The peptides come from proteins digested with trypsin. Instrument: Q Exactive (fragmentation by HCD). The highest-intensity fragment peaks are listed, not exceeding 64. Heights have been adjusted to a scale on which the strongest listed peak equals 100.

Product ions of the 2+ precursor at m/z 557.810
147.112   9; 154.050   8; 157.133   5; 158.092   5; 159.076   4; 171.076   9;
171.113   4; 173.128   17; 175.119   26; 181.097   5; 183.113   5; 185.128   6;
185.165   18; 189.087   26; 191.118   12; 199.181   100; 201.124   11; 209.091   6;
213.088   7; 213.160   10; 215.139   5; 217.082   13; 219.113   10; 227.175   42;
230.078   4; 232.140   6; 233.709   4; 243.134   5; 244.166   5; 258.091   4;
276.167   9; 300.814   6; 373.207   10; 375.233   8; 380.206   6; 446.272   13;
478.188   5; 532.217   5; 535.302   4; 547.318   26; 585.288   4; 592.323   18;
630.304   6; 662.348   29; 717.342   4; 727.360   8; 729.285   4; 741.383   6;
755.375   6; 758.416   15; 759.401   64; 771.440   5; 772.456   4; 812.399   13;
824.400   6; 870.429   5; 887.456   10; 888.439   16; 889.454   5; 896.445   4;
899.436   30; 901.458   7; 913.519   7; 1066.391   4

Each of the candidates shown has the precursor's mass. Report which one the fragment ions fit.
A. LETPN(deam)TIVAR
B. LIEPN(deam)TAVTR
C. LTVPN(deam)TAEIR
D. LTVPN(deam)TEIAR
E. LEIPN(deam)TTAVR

B
Matched b and y fragment ions: 3 for A, 10 for B, 2 for C, 2 for D and 7 for E.

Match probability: 0.99
Peak identities:
mz,ion
175.119,y_1 +R
276.167,y_2 +T
375.233,y_3 +V
446.272,y_4 +A
547.318,y_5 +T
662.348,y_6 +N(deam)
759.401,y_7 +P
380.206,y_7^2
888.439,y_8 +E
227.175,b_2 +LI
158.092,y_1-NH3
741.383,y_7-H2O
870.429,y_8-H2O
199.181,a_2
171.113,int. AV
173.128,int. VT-CO
183.113,int. VT-H2O
189.087,int. N(deam)T-CO
201.124,int. VT
213.088,int. PN(deam)
215.139,int. IE-CO
217.082,int. N(deam)T
243.134,int. IE
373.207,int. TAVT
585.288,int. PN(deam)TAVT